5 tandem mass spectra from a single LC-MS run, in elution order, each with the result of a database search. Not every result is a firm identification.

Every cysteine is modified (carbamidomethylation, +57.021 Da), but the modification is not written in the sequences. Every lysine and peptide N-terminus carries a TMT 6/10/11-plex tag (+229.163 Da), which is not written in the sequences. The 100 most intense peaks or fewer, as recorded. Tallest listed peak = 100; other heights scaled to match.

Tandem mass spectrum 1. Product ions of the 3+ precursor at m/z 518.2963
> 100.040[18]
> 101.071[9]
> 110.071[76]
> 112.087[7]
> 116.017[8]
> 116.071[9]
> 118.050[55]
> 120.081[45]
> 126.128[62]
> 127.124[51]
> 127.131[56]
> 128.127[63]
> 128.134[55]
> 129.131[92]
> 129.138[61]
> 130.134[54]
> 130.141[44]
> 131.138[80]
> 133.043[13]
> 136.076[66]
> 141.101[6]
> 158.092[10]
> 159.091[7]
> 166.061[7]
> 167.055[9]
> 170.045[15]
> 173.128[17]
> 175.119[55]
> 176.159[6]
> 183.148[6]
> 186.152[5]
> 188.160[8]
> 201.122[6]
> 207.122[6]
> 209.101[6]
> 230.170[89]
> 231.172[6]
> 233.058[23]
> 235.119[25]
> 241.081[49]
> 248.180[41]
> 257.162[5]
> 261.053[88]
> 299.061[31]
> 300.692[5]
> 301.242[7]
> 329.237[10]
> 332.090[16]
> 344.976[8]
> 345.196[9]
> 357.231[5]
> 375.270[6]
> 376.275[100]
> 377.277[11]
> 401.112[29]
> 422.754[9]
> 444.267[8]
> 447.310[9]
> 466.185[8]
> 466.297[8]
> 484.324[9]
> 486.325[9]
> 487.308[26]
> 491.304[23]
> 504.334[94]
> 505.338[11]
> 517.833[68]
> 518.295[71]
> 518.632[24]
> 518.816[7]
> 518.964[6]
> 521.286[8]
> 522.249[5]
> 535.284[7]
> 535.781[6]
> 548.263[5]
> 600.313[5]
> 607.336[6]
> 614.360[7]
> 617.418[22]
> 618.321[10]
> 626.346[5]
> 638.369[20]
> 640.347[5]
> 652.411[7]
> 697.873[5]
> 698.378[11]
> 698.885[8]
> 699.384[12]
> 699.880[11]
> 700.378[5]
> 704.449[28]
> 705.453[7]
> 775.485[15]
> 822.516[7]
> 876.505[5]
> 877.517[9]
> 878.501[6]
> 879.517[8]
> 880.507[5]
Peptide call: VHNEGLPAPIVR and a sodium ion in place of a proton (+21.982 Da), position not fixed by the fragments
Est. probability: 40%
Labelled peaks: 110.07 Imm-H | 112.09 Imm-R-NH3 | 126.13 reporter | 127.12 reporter | 127.13 reporter | 128.13 reporter | 128.13 reporter | 129.13 reporter | 129.14 reporter | 130.13 reporter | 130.14 reporter | 131.14 reporter | 158.09 y(1)-NH3 | 175.12 y(1) | 230.17 cleaved tag | 231.17 cleaved tag iso1 | 257.16 y(2)-NH3 | 301.24 a(1) | 329.24 b(1) | 466.30 b(2) | 484.32 y(4) | 518.30 p(3+) | 518.63 p(3+) iso1 | 518.96 p(3+) iso2 | 535.28 b(8)(2+) | 535.78 b(8)(2+) iso1 | 640.35 b(10)(2+) | 652.41 y(6) | 822.52 y(8)

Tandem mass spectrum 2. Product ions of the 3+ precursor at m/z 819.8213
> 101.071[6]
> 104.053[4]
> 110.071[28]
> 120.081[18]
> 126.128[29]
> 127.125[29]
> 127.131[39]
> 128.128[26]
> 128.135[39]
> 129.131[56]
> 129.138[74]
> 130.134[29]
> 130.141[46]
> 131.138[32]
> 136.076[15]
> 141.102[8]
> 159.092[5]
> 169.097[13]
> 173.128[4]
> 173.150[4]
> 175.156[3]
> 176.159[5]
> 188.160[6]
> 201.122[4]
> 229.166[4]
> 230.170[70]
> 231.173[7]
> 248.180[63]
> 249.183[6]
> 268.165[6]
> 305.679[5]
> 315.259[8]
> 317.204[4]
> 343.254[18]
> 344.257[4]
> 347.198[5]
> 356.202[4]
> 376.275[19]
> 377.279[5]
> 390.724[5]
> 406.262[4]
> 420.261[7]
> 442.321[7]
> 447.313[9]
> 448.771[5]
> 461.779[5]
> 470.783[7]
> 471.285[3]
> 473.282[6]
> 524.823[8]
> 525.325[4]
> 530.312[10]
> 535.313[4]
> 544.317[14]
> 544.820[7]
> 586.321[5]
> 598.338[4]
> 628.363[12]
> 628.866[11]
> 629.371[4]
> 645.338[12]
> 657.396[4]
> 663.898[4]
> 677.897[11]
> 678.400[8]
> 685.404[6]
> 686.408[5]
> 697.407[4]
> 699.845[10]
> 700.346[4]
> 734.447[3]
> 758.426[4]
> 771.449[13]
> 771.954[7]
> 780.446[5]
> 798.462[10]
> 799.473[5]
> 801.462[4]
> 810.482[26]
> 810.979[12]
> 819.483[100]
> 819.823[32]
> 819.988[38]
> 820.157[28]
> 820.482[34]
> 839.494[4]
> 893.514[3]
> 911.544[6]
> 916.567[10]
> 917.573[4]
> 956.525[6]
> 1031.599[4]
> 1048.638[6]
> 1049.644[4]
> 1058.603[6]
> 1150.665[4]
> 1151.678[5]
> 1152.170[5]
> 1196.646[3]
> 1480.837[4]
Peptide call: LQQLEDKLN(+0.98)NELLAK
Est. probability: 80%
Labelled peaks: 101.07 Imm-Q | 126.13 reporter | 127.13 reporter | 127.13 reporter | 128.13 reporter | 128.14 reporter | 129.13 reporter | 129.14 reporter | 130.13 reporter | 130.14 reporter | 131.14 reporter | 230.17 cleaved tag | 231.17 cleaved tag iso1 | 315.26 a(1) | 343.25 b(1) | 344.26 b(1) iso1 | 376.28 y(1) | 377.28 y(1) iso1 | 447.31 y(2) | 657.40 b(7)(2+) | 771.45 b(9)(2+) | 771.95 b(9)(2+) iso1 | 819.82 p(3+) | 820.16 p(3+) iso1 | 916.57 y(6) | 917.57 y(6) iso1 | 956.53 b(6) | 1031.60 y(7)

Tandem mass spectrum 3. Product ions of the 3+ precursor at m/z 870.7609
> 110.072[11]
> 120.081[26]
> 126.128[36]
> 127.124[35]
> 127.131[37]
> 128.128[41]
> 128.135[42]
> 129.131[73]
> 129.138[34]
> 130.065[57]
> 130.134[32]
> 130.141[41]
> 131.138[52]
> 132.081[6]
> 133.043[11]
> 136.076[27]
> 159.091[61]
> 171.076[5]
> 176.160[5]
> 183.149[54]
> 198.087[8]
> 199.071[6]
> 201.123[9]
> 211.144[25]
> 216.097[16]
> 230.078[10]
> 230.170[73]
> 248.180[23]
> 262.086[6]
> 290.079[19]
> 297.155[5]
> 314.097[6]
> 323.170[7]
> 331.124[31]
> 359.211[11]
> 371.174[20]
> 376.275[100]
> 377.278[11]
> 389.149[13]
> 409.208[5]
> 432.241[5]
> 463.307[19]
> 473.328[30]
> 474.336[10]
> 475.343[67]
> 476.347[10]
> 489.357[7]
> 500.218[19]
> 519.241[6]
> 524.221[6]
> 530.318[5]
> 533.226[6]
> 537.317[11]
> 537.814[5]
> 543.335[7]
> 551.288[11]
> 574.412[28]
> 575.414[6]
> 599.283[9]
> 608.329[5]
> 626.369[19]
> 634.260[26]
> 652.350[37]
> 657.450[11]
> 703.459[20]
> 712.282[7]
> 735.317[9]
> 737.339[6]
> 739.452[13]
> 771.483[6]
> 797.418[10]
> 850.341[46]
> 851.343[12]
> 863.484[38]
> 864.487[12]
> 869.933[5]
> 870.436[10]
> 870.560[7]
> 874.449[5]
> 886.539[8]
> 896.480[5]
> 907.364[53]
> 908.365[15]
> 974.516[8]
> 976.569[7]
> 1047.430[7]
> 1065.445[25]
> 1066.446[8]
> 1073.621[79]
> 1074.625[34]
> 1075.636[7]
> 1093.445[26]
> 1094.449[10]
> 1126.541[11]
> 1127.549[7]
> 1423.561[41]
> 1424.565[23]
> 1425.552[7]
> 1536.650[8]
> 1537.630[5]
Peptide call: ECDTN(+0.98)GWTNDIPICEVVK at M+1
Est. probability: 90%
Labelled peaks: 126.13 reporter | 127.12 reporter | 127.13 reporter | 128.13 reporter | 128.14 reporter | 129.13 reporter | 129.14 reporter | 130.13 reporter | 130.14 reporter | 131.14 reporter | 133.04 Imm-C(cam) | 159.09 Imm-W | 183.15 internal IP-CO | 198.09 internal TN-H2O | 211.14 internal IP | 216.10 internal TN | 230.08 internal ND | 230.17 cleaved tag | 262.09 internal CE-CO | 290.08 internal CE | 331.12 internal TND | 359.21 b(1) | 371.17 internal PIC | 376.28 y(1) | 377.28 y(1) iso1 | 389.15 internal CEV | 432.24 y(5)(2+) | 475.34 y(2) | 476.35 y(2) iso1 | 500.22 internal PICE | 519.24 b(2) | 537.32 y(7)(2+) | 537.81 y(7)(2+) iso1 | 574.41 y(3) | 575.41 y(3) iso1 | 599.28 internal PICEV | 703.46 y(4) | 735.32 b(4) | 850.34 b(5) | 851.34 b(5) iso1 | 863.48 y(5) | 864.49 y(5) iso1 | 907.36 b(6) | 908.37 b(6) iso1 | 976.57 y(6) | 1065.45 a(7) | 1066.45 a(7) iso1 | 1073.62 y(7) | 1074.63 y(7) iso1 | 1075.64 y(7) iso2 | 1093.45 b(7) | 1094.45 b(7) iso1 | 1423.56 b(10) | 1424.57 b(10) iso1 | 1536.65 b(11)

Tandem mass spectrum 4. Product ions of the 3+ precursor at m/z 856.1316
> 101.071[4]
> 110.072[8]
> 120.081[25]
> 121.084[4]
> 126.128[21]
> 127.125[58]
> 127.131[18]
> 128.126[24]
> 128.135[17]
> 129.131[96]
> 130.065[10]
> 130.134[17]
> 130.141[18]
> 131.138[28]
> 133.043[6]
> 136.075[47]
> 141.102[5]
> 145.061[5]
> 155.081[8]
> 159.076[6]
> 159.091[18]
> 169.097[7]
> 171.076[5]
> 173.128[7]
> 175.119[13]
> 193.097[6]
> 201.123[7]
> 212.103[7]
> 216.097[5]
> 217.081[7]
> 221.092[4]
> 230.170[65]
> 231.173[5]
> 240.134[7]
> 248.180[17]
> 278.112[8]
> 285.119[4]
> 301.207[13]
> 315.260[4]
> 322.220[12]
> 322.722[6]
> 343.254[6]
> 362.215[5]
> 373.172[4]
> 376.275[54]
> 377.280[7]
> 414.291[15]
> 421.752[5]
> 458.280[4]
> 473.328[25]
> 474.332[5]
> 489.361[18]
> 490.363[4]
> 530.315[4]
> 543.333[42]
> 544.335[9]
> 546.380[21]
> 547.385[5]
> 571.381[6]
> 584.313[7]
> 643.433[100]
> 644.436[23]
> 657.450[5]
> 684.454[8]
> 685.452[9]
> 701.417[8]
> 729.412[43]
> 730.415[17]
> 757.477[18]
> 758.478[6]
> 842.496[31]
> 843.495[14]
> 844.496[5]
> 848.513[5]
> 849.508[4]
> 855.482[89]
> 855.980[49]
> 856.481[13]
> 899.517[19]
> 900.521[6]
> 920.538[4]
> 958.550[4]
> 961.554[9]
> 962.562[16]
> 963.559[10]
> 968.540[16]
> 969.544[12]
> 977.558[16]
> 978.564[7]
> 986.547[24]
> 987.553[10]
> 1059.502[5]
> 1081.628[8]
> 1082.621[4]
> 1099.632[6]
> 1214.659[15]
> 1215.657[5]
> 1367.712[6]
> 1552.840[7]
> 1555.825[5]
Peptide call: ALEWLGGIDTGGSTGYNPGLK at M+2
Est. probability: 99%
Labelled peaks: 126.13 reporter | 127.13 reporter | 127.13 reporter | 128.13 reporter | 128.14 reporter | 129.13 reporter | 130.13 reporter | 130.14 reporter | 131.14 reporter | 136.08 Imm-Y | 145.06 internal GS | 155.08 internal PG | 159.08 internal TG | 159.09 Imm-W | 193.10 internal GY-CO | 212.10 internal NP | 216.10 internal TGG | 217.08 internal DT | 221.09 internal GY | 230.17 cleaved tag | 231.17 cleaved tag iso1 | 278.11 internal YN | 301.21 b(1) | 322.22 y(4)(2+) | 322.72 y(4)(2+) iso1 | 376.28 y(1) | 377.28 y(1) iso1 | 414.29 b(2) | 489.36 y(2) | 490.36 y(2) iso1 | 543.33 b(3) | 544.34 b(3) iso1 | 546.38 y(3) | 547.39 y(3) iso1 | 643.43 y(4) | 644.44 y(4) iso1 | 701.42 a(4) | 729.41 b(4) | 730.42 b(4) iso1 | 757.48 y(5) | 758.48 y(5) iso1 | 842.50 b(5) | 843.50 b(5) iso1 | 844.50 b(5) iso2 | 899.52 b(6) | 900.52 b(6) iso1 | 920.54 y(6) | 977.56 y(7) | 978.56 y(7) iso1

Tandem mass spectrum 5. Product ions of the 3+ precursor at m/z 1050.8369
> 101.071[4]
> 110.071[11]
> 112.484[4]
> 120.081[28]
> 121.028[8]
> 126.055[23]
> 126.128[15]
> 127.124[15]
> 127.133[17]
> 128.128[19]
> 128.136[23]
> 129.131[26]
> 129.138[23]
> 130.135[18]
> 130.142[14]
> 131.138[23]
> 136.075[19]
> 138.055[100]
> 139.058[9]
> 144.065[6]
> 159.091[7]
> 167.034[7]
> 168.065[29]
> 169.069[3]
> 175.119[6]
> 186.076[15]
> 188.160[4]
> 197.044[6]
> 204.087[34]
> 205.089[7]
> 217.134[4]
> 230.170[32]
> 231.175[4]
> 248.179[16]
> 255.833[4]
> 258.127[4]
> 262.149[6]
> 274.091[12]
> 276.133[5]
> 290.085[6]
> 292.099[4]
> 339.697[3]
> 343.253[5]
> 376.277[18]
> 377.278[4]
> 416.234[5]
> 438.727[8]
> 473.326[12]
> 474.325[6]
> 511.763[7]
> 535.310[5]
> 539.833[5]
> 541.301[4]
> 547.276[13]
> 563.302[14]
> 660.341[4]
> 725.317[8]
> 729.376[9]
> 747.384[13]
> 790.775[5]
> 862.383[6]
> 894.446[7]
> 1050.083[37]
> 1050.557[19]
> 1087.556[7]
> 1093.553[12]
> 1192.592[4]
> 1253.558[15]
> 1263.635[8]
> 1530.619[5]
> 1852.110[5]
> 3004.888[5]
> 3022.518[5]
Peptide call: EGFPSFQAVAYLNDQPFFHYNSEGR at M+1
Est. probability: 85%
Labelled peaks: 101.07 Imm-Q | 110.07 Imm-H | 120.08 Imm-F | 126.13 reporter | 127.12 reporter | 127.13 reporter | 128.13 reporter | 128.14 reporter | 129.13 reporter | 129.14 reporter | 130.14 reporter | 130.14 reporter | 131.14 reporter | 136.08 Imm-Y | 175.12 y(1) | 230.17 cleaved tag | 231.18 cleaved tag iso1 | 416.23 b(2) | 535.31 a(3) | 563.30 b(3) | 660.34 b(4) | 725.32 y(6) | 729.38 b(5)-H2O | 747.38 b(5) | 862.38 y(7) | 894.45 b(6) | 1093.55 b(8) | 1253.56 y(10) | 1263.64 b(10)

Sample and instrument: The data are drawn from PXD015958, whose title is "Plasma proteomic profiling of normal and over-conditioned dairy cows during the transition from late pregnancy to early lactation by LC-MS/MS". The sample material stems from Bos taurus. The study asks how the plasma proteome of dairy cows changes during the transition from late pregnancy to early lactation, and whether it differs between over-conditioned (high body condition score) and normal cows. Plasma from 5 cows per group at days -49, +7 and +21 relative to calving was measured by TMT 10plex quantitative proteomics, with a pooled internal standard in each plex. The sample: strain: Holstein; material: blood plasma. Digested with trypsin. Instrument: Q Exactive Plus.